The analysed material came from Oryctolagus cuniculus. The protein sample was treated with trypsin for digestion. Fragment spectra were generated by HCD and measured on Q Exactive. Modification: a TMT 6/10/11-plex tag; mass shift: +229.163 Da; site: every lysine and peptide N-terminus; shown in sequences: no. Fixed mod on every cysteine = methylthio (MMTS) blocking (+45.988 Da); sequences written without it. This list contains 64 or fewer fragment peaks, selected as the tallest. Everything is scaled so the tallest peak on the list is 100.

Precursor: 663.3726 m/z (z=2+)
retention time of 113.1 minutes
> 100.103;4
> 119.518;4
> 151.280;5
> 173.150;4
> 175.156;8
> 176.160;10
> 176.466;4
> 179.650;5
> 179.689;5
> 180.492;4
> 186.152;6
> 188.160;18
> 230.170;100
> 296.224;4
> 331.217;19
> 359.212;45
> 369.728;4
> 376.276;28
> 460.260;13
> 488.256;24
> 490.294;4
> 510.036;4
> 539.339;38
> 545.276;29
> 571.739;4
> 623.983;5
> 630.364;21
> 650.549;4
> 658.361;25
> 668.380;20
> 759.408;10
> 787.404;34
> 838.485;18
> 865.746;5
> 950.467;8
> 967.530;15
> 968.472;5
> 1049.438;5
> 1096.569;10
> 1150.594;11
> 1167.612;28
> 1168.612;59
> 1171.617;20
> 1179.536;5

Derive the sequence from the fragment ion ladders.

Precursor neutral mass is 1324.731 Da (m/z 663.3726, charge state 2+).

The y series goes from the C-terminus, and its starting value is water plus a proton (19.018):
y1 376.276: +357.258 = K(+229.16)
y2 539.339: +163.063 = Y
y3 668.380: +129.041 = E
y5 838.485: +170.105 = a gap that may be A + V, or G + L/I (this step gives no order)
y6 967.530: +129.045 = E
The last y ion falls 358.21 short of MH+, which corresponds to E with the terminal +229.16

For the b series, read from the N-terminus and start from a proton (1.007):
b1 359.212: +358.205 = E with the terminal +229.16
b2 488.256: +129.044 = E
b3 545.276: +57.020 = G
b4 658.361: +113.085 = L/I
b5 787.404: +129.043 = E
b6 950.467: +163.063 = Y
The last b ion falls 357.26 short of MH+ minus water, which corresponds to K(+229.16)

Peptide match EEGIEYK; calc. mass 1324.728 Da. The steps do not tell L from I, so the letters chosen there are not shown by the ladders.

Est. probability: 0.99
Peak annotations:
m/z 376.276: y1
m/z 539.339: y2
m/z 668.380: y3
m/z 838.485: y5
m/z 967.530: y6
m/z 359.212: b1
m/z 488.256: b2
m/z 545.276: b3
m/z 658.361: b4
m/z 787.404: b5
m/z 950.467: b6
m/z 331.217: a1
m/z 460.260: a2
m/z 630.364: a4
m/z 759.408: a5
m/z 230.170: intact tag